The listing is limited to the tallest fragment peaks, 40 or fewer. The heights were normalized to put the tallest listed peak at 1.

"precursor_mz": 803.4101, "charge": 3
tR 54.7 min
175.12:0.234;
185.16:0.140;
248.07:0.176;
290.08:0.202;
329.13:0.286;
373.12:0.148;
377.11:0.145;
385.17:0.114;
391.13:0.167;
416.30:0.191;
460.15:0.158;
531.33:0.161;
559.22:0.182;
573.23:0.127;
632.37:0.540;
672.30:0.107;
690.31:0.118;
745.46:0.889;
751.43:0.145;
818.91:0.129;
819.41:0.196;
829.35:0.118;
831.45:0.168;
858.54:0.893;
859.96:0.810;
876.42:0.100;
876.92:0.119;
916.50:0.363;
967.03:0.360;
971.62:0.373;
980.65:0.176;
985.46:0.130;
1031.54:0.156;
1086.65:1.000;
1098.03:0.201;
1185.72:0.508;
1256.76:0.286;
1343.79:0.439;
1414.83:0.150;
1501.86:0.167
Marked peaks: 175.12 = y1 +R, 416.30 = y3 +IK, 531.33 = y4 +D, 632.37 = y5 +T, 745.46 = y6 +I, 858.54 = y7 +I, 971.62 = y8 +I, 1086.65 = y9 +D, 1185.72 = y10 +V, 1256.76 = y11 +A, 1343.79 = y12 +S, 1414.83 = y13 +A, 1501.86 = y14 +S, 751.43 = y14^2, 831.45 = y15^2 +C[Carbamidomethyl], 859.96 = y16^2 +G, 916.50 = y17^2 +L, 967.03 = y18^2 +T, 1031.54 = y19^2 +E, 690.31 = b6, 329.13 = b3-H2O, 559.22 = b5-H2O, 672.30 = b6-H2O, 248.07 = int SC[Carbamidomethyl], 290.08 = int C[Carbamidomethyl]E, 373.12 = int C[Carbamidomethyl]ET-H2O, 377.11 = int SC[Carbamidomethyl]E, 391.13 = int C[Carbamidomethyl]ET
Putative IDs: {"VSC[Carbamidomethyl]ETLGC[Carbamidomethyl]SASAVDIIITDIKR": "99%"}
Chemical formula: C100H174N28O36S2
Mass error: -0.1 ppm
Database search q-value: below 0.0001
Protein: Tautomerase (H16_A2763, Q0K829)
Residues: 27-48
Organism: Cupriavidus necator
Stretches of unproven order: V1-C3, I20-K21

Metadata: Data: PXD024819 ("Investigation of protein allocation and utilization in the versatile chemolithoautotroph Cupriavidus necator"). Sampled organism(s): Cupriavidus necator H16. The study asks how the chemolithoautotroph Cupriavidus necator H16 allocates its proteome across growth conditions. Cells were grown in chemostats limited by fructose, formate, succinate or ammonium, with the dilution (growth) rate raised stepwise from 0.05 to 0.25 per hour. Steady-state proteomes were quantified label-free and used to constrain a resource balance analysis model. Recorded for this sample: strain: H16 (DSM 428); genome: GCA_000009285.2; material: whole cells; setting: chemostat steady state; medium: minimal medium, ammonium limitation (fructose carbon source); dilution rate: 0.20 per hour. Enzyme: trypsin. Instrument: Q Exactive HF, HCD.